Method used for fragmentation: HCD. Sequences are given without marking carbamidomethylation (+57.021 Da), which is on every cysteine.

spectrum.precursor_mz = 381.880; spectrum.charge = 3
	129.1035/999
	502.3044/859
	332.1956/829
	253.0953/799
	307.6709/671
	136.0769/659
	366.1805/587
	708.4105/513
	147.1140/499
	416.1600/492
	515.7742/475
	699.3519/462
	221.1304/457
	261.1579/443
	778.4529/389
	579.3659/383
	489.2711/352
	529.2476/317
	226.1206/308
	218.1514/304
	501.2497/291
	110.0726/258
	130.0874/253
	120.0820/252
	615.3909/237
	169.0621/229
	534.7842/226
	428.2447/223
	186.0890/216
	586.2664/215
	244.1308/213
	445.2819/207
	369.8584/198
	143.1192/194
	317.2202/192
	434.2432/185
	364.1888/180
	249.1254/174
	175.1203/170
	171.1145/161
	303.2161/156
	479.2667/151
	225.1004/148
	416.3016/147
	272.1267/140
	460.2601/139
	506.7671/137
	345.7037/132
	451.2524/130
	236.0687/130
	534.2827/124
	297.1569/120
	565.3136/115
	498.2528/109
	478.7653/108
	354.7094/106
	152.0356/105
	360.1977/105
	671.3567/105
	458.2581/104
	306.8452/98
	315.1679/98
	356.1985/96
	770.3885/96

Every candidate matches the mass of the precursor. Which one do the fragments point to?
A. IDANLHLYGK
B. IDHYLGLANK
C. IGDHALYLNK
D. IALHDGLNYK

B, namely IDHYLGLANK.

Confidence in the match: 99%
Ions assigned: imm(H) = 110.0726; y1-H2O = 129.1035; y1-NH3 = 130.0874; imm(Y) = 136.0769; internal LG-CO = 143.1192; y1 = 147.1140; internal LG = 171.1145; internal AN = 186.0890; internal DH-CO = 225.1004; y2-NH3 = 244.1308; internal DH = 253.0953; y2 = 261.1579; y3-NH3 = 315.1679; y3 = 332.1956; internal GLAN = 356.1985; b3 = 366.1805; internal DHY = 416.1600; y4 = 445.2819; y8++ = 458.2581; a4 = 501.2497; y5 = 502.3044; y9-H2O++ = 506.7671; y9++ = 515.7742; b4 = 529.2476; y6 = 615.3909; a6 = 671.3567; b6 = 699.3519; y7 = 778.4529